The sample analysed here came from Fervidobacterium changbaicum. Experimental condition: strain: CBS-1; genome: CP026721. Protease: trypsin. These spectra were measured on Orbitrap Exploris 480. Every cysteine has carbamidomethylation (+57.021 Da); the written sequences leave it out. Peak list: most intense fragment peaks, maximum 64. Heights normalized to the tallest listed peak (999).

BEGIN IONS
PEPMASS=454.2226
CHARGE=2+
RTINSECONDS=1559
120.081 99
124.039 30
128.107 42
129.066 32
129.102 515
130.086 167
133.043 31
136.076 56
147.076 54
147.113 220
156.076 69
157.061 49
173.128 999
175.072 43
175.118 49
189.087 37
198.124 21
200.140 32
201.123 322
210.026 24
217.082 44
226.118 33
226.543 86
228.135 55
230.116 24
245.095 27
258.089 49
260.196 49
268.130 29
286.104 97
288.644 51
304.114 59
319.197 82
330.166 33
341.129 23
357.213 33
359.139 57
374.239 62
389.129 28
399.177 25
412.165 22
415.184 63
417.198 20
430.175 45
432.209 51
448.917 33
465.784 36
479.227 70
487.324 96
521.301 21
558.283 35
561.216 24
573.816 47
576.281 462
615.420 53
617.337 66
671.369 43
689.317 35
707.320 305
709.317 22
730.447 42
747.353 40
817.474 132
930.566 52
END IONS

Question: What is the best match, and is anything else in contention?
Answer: {"SIMPCTAK": "almost certain"}

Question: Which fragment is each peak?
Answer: 173.128 is a(2), 129.102 is y(1)-H2O, 576.281 is y(5), 201.123 is b(2), 707.320 is y(6), 147.113 is y(1), 130.086 is y(1)-NH3, 319.197 is y(3), 479.227 is y(4), 359.139 is int(PCT), 288.644 is y(5) 2+, 258.089 is int(PC), 430.175 is int(PCTA), 689.317 is y(6)-H2O, 200.140 is y(2)-H2O, 133.043 is imm C(cam), 389.129 is int(MPC), 341.129 is int(PCT-H2O)